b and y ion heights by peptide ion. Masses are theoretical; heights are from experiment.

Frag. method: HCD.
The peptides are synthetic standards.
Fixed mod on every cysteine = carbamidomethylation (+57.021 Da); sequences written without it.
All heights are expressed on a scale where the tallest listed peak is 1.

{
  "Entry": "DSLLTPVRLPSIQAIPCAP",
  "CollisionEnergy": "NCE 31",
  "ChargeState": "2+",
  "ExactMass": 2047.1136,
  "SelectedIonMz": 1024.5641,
  "productMz": [116.071, 187.108, 316.150, 347.138, 429.234, 444.191, 530.282, 710.912, 711.400, 746.430, 882.504, 995.588, 1292.757, 1604.937],
  "i": [0.033, 0.049, 0.083, 0.060, 0.075, 1.000, 0.045, 0.049, 0.029, 0.161, 0.035, 0.037, 0.034, 0.163],
  "ann": ["y1", "y2", "b3", "y3", "b4", "y4", "b5", "b13^2", "y13^2", "b14^2", "b8", "b9", "b12", "b15"]
}

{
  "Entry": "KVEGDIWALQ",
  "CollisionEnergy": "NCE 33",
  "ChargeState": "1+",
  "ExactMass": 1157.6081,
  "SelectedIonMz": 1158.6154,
  "productMz": [147.076, 228.171, 260.160, 331.198, 357.213, 517.277, 529.262, 642.346, 828.425, 899.462, 1012.546, 1030.520],
  "i": [0.198, 0.061, 0.180, 0.055, 0.182, 0.094, 0.797, 0.824, 0.549, 1.000, 0.714, 0.029],
  "ann": ["y1", "b2", "y2", "y3", "b3", "y4", "b5", "b6", "b7", "b8", "b9", "y9"]
}

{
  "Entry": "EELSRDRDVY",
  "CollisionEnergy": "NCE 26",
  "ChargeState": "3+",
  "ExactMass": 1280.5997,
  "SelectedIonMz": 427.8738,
  "productMz": [182.081, 259.092, 281.150, 308.158, 412.206, 455.723, 501.236, 512.265, 550.770, 552.278, 576.786, 667.305],
  "i": [0.263, 0.017, 0.005, 0.015, 0.080, 1.000, 0.029, 0.899, 0.021, 0.012, 0.160, 0.019],
  "ann": ["y1", "b2", "y2", "b5^2", "y6^2", "y7^2", "b8^2", "y8^2", "b9^2", "y4", "y9^2", "y5"]
}

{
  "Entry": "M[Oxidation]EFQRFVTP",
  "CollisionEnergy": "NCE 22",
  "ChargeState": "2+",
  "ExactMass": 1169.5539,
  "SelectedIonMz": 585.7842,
  "productMz": [116.071, 217.118, 277.085, 424.154, 428.195, 477.729, 528.253, 855.382, 894.483, 954.450, 1055.498],
  "i": [0.598, 0.693, 0.061, 0.048, 0.125, 0.264, 1.000, 0.066, 0.050, 0.775, 0.787],
  "ann": ["y1", "y2", "b2", "b3", "b6^2", "b7^2", "b8^2", "b6", "y7", "b7", "b8"]
}

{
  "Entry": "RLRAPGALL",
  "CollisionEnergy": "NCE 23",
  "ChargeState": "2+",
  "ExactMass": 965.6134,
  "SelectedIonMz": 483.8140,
  "productMz": [132.102, 245.186, 361.725, 418.267, 426.294, 470.297, 497.331, 541.334, 810.520],
  "i": [0.230, 0.253, 0.161, 1.000, 0.142, 0.441, 0.259, 0.147, 0.183],
  "ann": ["y1", "y2", "b7^2", "b8^2", "b3", "y5", "b4", "y6", "y8"]
}

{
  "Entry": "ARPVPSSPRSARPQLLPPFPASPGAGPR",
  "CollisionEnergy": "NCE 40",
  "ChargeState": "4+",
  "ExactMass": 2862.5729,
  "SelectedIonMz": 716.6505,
  "productMz": [165.100, 175.119, 228.146, 272.172, 277.656, 329.193, 400.230, 405.217, 421.574, 424.267, 457.252, 474.772, 478.751, 496.611, 518.288, 527.277, 534.306, 554.305, 572.001, 575.804, 604.352, 608.352, 631.857, 636.702, 641.337, 680.384, 685.725, 695.383, 712.374, 718.076, 741.755, 744.413, 770.766, 792.436, 800.955, 809.426, 814.112, 857.497, 879.486, 879.494, 915.013, 956.495, 958.529, 1028.084, 1053.548, 1150.600, 1263.684, 1376.769],
  "i": [0.017, 0.254, 0.453, 0.067, 0.074, 0.046, 0.041, 0.200, 0.025, 0.122, 0.114, 0.070, 0.022, 0.103, 0.038, 0.033, 0.142, 0.423, 0.215, 0.495, 0.227, 0.043, 0.080, 0.161, 0.245, 0.054, 0.211, 0.095, 0.307, 0.027, 0.044, 0.104, 0.055, 0.320, 0.059, 1.000, 0.119, 0.075, 0.386, 0.386, 0.058, 0.163, 0.059, 0.059, 0.292, 0.341, 0.044, 0.028],
  "ann": ["y3^2", "y1", "b2", "y2", "y6^2", "y3", "y4", "y9^2", "b12^3", "b4", "y5", "b9^2", "y10^2", "b14^3", "b10^2", "y11^2", "b15^3", "y6", "b16^3", "y12^2", "b17^3", "b6", "b12^2", "b18^3", "y7", "b13^2", "b19^3", "b7", "y8", "b20^3", "b21^3", "b14^2", "b22^3", "b8", "b15^2", "y9", "y24^3", "b16^2", "y26^3", "y17^2", "y18^2", "y10", "y19^2", "b19^2", "y11", "y12", "y13", "y14"]
}

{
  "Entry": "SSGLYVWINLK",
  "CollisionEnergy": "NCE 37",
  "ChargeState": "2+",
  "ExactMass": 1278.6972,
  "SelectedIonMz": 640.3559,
  "productMz": [147.113, 175.071, 232.093, 260.197, 345.177, 374.240, 487.324, 508.240, 673.403, 772.472, 935.535, 1105.641],
  "i": [0.417, 0.205, 0.860, 0.292, 0.215, 0.908, 0.650, 0.057, 1.000, 0.587, 0.550, 0.054],
  "ann": ["y1", "b2", "b3", "y2", "b4", "y3", "y4", "b5", "y5", "y6", "y7", "y9"]
}

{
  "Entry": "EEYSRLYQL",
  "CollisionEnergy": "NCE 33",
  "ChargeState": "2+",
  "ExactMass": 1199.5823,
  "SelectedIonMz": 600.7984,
  "productMz": [132.102, 259.092, 260.160, 422.156, 423.224, 665.289, 692.409, 778.373, 779.441, 941.436, 942.504, 1069.495, 1071.547],
  "i": [0.304, 0.298, 0.130, 0.012, 0.031, 0.271, 0.109, 0.202, 0.456, 0.406, 1.000, 0.124, 0.076],
  "ann": ["y1", "b2", "y2", "b3", "y3", "b5", "y5", "b6", "y6", "b7", "y7", "b8", "y8"]
}

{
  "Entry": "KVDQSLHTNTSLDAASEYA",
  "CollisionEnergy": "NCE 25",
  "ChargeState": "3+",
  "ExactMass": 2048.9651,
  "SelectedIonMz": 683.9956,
  "productMz": [253.118, 343.198, 469.193, 606.304, 662.846, 720.360, 755.878, 791.397, 834.913, 899.434],
  "i": [0.511, 0.029, 0.028, 0.024, 0.058, 0.258, 0.409, 0.584, 0.299, 1.000],
  "ann": ["y2", "b3", "y4", "b11^2", "b12^2", "b13^2", "b14^2", "b15^2", "b16^2", "b17^2"]
}

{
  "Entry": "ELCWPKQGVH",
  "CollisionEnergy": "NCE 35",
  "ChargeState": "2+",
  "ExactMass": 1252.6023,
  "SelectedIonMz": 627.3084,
  "productMz": [156.077, 243.134, 255.145, 312.167, 333.190, 403.165, 426.230, 440.225, 506.245, 562.787, 568.320, 665.373, 851.452, 942.450, 999.472, 1011.483],
  "i": [1.000, 0.160, 0.057, 0.211, 0.071, 0.294, 0.036, 0.154, 0.067, 0.029, 0.184, 0.969, 0.164, 0.020, 0.027, 0.080],
  "ann": ["y1", "b2", "y2", "y3", "y6^2", "b3", "y7^2", "y4", "y8^2", "y9^2", "y5", "y6", "y7", "b7", "b8", "y8"]
}

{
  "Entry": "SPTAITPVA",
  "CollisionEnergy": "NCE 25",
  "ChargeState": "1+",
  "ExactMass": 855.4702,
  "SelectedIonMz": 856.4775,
  "productMz": [189.123, 286.140, 286.176, 357.177, 387.224, 470.261, 500.308, 571.309, 668.361, 767.430],
  "i": [0.010, 0.020, 0.199, 0.218, 0.323, 0.384, 0.019, 1.000, 0.037, 0.141],
  "ann": ["y2", "b3", "y3", "b4", "y4", "b5", "y5", "b6", "b7", "b8"]
}

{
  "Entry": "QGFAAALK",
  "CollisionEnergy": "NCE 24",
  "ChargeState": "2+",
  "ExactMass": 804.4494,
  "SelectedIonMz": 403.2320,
  "productMz": [147.113, 186.087, 260.197, 310.692, 331.234, 333.156, 402.271, 473.308, 620.377, 677.398],
  "i": [0.740, 0.084, 0.378, 0.203, 0.549, 0.067, 1.000, 0.798, 0.230, 0.239],
  "ann": ["y1", "b2", "y2", "y6^2", "y3", "b3", "y4", "y5", "y6", "y7"]
}

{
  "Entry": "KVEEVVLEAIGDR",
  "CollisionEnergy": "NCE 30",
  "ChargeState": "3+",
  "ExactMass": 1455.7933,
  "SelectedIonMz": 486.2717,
  "productMz": [175.119, 228.171, 230.629, 266.148, 290.146, 330.669, 342.700, 347.167, 357.213, 387.211, 399.242, 460.251, 463.763, 486.256, 499.282, 531.289, 585.324, 660.331, 684.393, 773.415, 797.477, 872.484, 926.519, 997.556],
  "i": [0.215, 0.011, 0.110, 0.035, 0.043, 0.016, 0.040, 1.000, 0.031, 0.055, 0.057, 0.620, 0.062, 0.161, 0.015, 0.983, 0.541, 0.735, 0.934, 0.273, 0.327, 0.013, 0.182, 0.142],
  "ann": ["y1", "b2", "y4^2", "y5^2", "y2", "y6^2", "b6^2", "y3", "b3", "y7^2", "b7^2", "y4", "b8^2", "b4", "b9^2", "y5", "b5", "y6", "b6", "y7", "b7", "y8", "b8", "b9"]
}

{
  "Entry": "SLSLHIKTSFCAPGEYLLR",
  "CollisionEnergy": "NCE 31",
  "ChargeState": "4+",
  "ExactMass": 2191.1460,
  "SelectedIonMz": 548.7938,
  "productMz": [175.119, 201.123, 282.679, 288.203, 401.287, 424.237, 538.298, 564.350, 637.832, 651.382, 664.684, 673.350, 673.352, 693.393, 750.414, 814.909, 847.467, 896.464, 918.504],
  "i": [0.371, 0.492, 0.182, 0.344, 0.507, 0.818, 0.144, 0.620, 0.228, 0.152, 0.120, 0.417, 0.417, 0.399, 0.836, 0.305, 1.000, 0.093, 0.114],
  "ann": ["y1", "b2", "y4^2", "y2", "y3", "y7^2", "b5", "y4", "b11^2", "b6", "y17^3", "b12^2", "b18^3", "y5", "y6", "b15^2", "y7", "y15^2", "y8"]
}